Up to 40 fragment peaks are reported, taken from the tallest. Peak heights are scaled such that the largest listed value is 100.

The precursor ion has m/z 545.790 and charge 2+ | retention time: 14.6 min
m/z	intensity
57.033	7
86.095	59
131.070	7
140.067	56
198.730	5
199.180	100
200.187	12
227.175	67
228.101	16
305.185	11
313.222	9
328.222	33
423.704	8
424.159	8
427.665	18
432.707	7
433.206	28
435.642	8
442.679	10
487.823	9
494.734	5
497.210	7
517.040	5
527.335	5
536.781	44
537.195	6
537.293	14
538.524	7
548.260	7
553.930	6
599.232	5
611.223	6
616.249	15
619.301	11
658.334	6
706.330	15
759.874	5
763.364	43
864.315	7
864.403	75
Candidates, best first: {"LITGSADQSAK": 0.99}
PTMs: none | Chemical formula: C45H79N13O18 | Monoisotopic mass: 1089.5666 Da | Bond coverage: 7 of 10 | Residues the ladder does not order: S9-K11
Ion assignments:
  86.095 immonium L/I
  199.180 a2+
  227.175 b2+
  305.185 y3+
  328.222 b3+
  423.704 y9-H2O++
  432.707 y9++
  536.781 prec-H2O++
  548.260 y5+
  619.301 y6+
  658.334 b7+
  706.330 y7+
  763.364 y8+
  864.403 y9+

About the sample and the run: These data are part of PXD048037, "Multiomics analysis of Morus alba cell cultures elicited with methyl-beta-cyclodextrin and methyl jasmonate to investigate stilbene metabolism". Species: Morus alba. Experimental condition: material: suspension culture cells; extract: total protein, phenol extraction, tryptic digest. Protein cleavage by trypsin. Fragmentation by CID; spectra measured on 6550 iFunnel Q-TOF LC/MS.